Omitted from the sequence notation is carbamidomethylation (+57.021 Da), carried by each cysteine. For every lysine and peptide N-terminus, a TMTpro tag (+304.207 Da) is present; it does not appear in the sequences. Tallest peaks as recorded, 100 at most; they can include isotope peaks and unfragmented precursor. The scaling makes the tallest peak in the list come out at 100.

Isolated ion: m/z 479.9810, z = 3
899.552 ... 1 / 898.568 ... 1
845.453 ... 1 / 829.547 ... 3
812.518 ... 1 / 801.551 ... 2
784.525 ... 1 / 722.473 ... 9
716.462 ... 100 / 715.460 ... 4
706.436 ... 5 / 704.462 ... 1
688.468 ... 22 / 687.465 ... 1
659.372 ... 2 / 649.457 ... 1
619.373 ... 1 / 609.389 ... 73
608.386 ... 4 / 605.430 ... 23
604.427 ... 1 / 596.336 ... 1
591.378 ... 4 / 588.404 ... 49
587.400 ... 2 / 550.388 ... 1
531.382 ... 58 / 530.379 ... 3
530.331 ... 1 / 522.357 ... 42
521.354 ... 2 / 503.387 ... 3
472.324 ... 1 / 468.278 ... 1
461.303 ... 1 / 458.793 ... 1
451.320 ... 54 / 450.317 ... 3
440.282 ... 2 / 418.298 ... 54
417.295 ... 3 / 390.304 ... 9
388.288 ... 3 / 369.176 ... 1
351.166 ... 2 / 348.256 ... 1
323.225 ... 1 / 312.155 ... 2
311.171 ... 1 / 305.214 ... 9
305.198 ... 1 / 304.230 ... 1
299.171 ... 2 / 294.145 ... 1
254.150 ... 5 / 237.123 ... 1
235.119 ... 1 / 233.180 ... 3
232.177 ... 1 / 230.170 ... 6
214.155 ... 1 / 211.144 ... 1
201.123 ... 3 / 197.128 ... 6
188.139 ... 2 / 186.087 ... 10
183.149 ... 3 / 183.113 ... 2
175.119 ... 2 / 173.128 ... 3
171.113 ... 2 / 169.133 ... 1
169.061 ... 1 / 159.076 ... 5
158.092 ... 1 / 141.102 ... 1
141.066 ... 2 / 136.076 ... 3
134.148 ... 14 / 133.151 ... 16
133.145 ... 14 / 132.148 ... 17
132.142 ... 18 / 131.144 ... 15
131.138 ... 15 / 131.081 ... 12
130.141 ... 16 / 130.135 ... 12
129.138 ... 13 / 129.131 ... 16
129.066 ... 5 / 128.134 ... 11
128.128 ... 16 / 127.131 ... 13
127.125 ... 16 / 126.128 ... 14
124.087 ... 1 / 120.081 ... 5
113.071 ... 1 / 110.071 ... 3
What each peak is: 451.320 [y1 +K], 522.357 [y2 +A], 609.389 [y3 +S], 305.198 [y3++], 722.473 [y4 +I], 418.298 [b1 +L], 531.382 [b2 +L], 588.404 [b3 +G], 716.462 [b4 +Q], 829.547 [b5 +I], 591.378 [y3-H2O], 704.462 [y4-H2O], 812.518 [b5-NH3], 898.568 [b6-H2O], 899.552 [b6-NH3], 390.304 [a1], 503.387 [a2], 688.468 [a4], 801.551 [a5], 131.081 [SA-CO internal], 141.066 [SA-H2O internal], 158.092 [GQ-CO internal], 159.076 [SA internal], 171.113 [LG internal], 173.128 [IS-CO internal], 183.113 [IS-H2O internal], 186.087 [GQ internal], 201.123 [IS internal], 299.171 [LGQ internal], 305.214 [cleaved tag], 126.128 [reporter], 127.125 [reporter], 127.131 [reporter], 128.128 [reporter], 128.134 [reporter], 129.131 [reporter], 129.138 [reporter], 130.135 [reporter], 130.141 [reporter], 131.138 [reporter], 131.144 [reporter], 132.142 [reporter], 132.148 [reporter], 133.145 [reporter], 133.151 [reporter], 134.148 [reporter]
First choice: LLGQISAK (very strong, 99%)
Modifications: only the fixed ones
Explained intensity: 86%
Cleavages seen: 7 of 7
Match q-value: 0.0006
From protein: VIP peptides (Vip, P01283)
Organism: Rattus norvegicus
Precursor neutral mass: 1436.921 Da

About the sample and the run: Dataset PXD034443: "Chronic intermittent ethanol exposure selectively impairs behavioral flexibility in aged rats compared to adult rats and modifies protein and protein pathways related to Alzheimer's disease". The sample derives from Rattus norvegicus. Experimental condition: material: hippocampus; time: young adult (8 weeks old at start); tmt mix: ethanol gavage and water gavage rats; fraction: 22. Cleavage enzyme: trypsin. The peptides were measured on Q Exactive HF.